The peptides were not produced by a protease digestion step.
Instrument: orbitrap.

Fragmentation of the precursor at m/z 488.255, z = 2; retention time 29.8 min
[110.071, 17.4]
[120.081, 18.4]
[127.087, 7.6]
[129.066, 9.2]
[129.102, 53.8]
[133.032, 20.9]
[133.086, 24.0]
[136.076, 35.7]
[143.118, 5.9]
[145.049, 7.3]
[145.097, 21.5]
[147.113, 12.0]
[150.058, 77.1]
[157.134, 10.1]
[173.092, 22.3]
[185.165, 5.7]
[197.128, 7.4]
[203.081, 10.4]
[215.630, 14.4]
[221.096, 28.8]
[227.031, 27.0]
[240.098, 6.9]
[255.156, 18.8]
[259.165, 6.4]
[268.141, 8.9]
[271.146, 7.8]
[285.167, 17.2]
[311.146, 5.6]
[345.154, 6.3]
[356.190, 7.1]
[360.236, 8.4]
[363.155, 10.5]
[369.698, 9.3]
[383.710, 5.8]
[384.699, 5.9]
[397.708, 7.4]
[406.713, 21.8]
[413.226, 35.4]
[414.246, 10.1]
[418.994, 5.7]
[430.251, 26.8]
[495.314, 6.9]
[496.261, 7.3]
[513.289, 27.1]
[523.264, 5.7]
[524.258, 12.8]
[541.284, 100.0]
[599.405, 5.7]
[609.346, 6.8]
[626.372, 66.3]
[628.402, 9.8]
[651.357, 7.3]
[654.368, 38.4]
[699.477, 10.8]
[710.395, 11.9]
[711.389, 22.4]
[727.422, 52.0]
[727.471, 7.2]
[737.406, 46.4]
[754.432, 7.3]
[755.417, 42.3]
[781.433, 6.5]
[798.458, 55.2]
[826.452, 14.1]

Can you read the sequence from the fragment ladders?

The precursor, m/z 488.255 with charge state 2+, has neutral mass 974.495 Da.

b-ion ladder, read starting at the N-terminus, from a single proton (1.007):
b2 285.167: +284.160 = a gap that could be Q + R
b3 413.226: +128.059 = Q
b4 541.284: +128.058 = Q
b5 654.368: +113.084 = L/I
b6 755.417: +101.049 = T
b7 826.452: +71.035 = A
Going from the last b ion to the whole peptide (MH+ minus water): 131.04 = M

The steps fix {284.160}QQLTAM, where a mass stands for residues that they leave open. L is written for L/I.

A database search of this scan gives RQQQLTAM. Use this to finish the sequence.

RQ accounts for the 284.160 gap (calc. 284.160).
Peptide mass: 974.497 Da (calculated).

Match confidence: very high
Marked peaks: 541.28 b4, 150.06 y1, 626.37 a5, 798.46 a7, 727.42 a6, 737.41 b6-H2O, 755.42 b6, 654.37 b5, 413.23 b3, 221.10 y2, 513.29 a4, 285.17 b2, 826.45 b7, 524.26 b4-NH3, 369.70 b6-NH3 2+, 268.14 b2-NH3, 271.15 b4 2+